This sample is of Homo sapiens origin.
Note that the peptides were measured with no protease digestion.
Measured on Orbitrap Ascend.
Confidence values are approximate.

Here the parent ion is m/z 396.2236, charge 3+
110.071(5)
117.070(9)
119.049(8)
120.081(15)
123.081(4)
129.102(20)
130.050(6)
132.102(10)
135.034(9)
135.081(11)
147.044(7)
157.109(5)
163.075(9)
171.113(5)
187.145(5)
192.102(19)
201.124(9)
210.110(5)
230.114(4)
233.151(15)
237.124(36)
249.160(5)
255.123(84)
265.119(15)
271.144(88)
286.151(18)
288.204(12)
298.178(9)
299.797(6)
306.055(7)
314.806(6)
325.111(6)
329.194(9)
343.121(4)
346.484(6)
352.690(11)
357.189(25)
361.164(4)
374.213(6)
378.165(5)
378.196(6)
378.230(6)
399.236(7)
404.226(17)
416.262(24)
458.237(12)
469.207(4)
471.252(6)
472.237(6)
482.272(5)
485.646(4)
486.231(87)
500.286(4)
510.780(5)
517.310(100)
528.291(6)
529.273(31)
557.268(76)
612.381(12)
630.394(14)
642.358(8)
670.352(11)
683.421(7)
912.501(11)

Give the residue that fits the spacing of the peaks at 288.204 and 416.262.
The spacing of 128.058 matches glutamine (Q), whose residue mass is 128.059.

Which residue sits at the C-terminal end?
Leucine or isoleucine [L/I].

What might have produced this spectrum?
{"REAEALTQRL": 0.99}

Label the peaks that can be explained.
{"y1": 132.102, "internal-TQ": 230.114, "b2": 286.151, "y2": 288.204, "a3": 329.194, "b3": 357.189, "y3-NH3": 399.236, "y3": 416.262, "a4": 458.237, "b4-NH3": 469.207, "b4": 486.231, "y4-NH3": 500.286, "y4": 517.310, "a5": 529.273, "b5": 557.268, "y5-H2O": 612.381, "y5": 630.394, "a6": 642.358, "b6": 670.352, "y6-H2O": 683.421}

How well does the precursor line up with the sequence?
Calculated m/z: 396.2228; error: +2.0 ppm.

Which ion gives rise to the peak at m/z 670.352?
m/z 670.352 is due to b6, that is, the first 6 residues (REAEAL), charge 1+.

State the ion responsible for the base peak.
The m/z 517.310 peak is y4, meaning the last 4 residues (TQRL), charge 1+.